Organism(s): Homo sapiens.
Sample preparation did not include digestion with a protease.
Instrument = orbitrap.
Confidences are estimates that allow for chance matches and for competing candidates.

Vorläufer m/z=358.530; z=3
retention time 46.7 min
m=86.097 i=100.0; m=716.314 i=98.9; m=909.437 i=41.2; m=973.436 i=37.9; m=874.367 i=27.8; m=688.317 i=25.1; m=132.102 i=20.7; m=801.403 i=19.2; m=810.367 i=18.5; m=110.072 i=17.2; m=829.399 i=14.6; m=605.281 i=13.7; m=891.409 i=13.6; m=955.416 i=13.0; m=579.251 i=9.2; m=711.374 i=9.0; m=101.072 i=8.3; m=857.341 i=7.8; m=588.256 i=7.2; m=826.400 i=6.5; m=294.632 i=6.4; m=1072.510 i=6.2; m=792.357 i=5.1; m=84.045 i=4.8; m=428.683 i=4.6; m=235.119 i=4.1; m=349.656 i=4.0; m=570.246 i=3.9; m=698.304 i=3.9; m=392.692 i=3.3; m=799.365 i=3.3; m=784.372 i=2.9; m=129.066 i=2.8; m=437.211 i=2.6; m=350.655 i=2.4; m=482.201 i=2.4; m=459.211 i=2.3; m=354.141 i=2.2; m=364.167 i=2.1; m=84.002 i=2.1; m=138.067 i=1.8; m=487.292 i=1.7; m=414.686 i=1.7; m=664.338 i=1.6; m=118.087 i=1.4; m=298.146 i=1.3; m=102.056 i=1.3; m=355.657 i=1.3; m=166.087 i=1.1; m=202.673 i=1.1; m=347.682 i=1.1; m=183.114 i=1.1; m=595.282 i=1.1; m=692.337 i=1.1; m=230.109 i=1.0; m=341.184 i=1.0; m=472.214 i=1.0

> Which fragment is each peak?
immonium E-H2O 84.045
immonium L/I 86.097
immonium Q 101.072
immonium E 102.056
immonium H 110.072
y1+ 132.102
b4++ 230.109
b2+ 235.119
b5++ 294.632
b6-H2O++ 349.656
internal SHE 354.141
b4+ 459.211
internal SHEQ 482.201
b5-H2O+ 570.246
internal PSHEQ 579.251
b5+ 588.256
a6+ 688.317
internal PSHEQI 692.337
b6-H2O+ 698.304
b6+ 716.314
a7+ 801.403
b7+ 829.399

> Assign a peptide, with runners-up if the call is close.
HPSHEQIIL
Conf.: very high, 99%

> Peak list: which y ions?
y1.

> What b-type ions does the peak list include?
b2, b4, b5, b6 and b7.

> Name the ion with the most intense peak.
m/z 86.097 corresponds to immonium L/I, i.e. the immonium ion of leucine or isoleucine.

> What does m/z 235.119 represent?
That peak, m/z 235.119, is b2+: the first 2 residues (HP), charge 1+.